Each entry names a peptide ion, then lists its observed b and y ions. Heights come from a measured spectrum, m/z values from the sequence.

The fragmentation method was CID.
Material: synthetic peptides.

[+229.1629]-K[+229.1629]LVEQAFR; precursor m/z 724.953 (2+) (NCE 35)
322.187 <6> "y2+"
393.224 <8> "y3+"
464.815 <17> "b4++"
521.283 <93> "y4+"
528.845 <75> "b5++"
564.363 <100> "b6++"
587.428 <52> "b1+"
637.897 <61> "b7++"
650.326 <20> "y5+"
700.512 <29> "b2+"
749.394 <17> "y6+"
799.581 <27> "b3+"
862.478 <46> "y7+"
928.623 <97> "b4+"
1056.682 <20> "b5+"
1127.719 <27> "b6+"
1274.787 <47> "b7+"

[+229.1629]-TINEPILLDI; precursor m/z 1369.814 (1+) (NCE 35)
444.302 <4> "b2+"
558.345 <9> "b3+"
683.434 <3> "y6+"
687.387 <43> "b4+"
784.440 <9> "b5+"
897.524 <33> "b6+"
1010.608 <55> "b7+"
1123.692 <61> "b8+"
1238.719 <100> "b9+"

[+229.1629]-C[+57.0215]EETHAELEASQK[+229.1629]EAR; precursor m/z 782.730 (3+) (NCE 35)
246.156 <11> "y2+"
375.199 <3> "y3+"
390.201 <8> "b1+"
430.761 <29> "y5++"
443.700 <24> "b5++"
474.277 <5> "y6++"
479.219 <27> "b6++"
509.796 <27> "y7++"
519.243 <16> "b2+"
543.740 <55> "b7++"
574.317 <6> "y8++"
600.282 <21> "b8++"
630.859 <35> "y9++"
648.286 <34> "b3+"
664.803 <19> "b9++"
695.380 <11> "y10++"
700.322 <21> "b10++"
730.899 <21> "y11++"
732.457 <19> "y4+"
743.838 <8> "b11++"
749.334 <31> "b4+"
799.428 <15> "y12++"
807.867 <2> "b12++"
849.952 <35> "y13++"
860.515 <5> "y5+"
886.393 <13> "b5+"
914.474 <26> "y14++"
947.547 <16> "y6+"
957.430 <11> "b6+"
978.995 <24> "y15++"
986.496 <16> "b13++"
1018.584 <23> "y7+"
1051.017 <100> "b14++"
1086.472 <63> "b7+"
1147.627 <15> "y8+"
1199.556 <3> "b8+"
1260.711 <10> "y9+"
1328.599 <10> "b9+"
1389.754 <8> "y10+"
1399.636 <2> "b10+"
1460.791 <5> "y11+"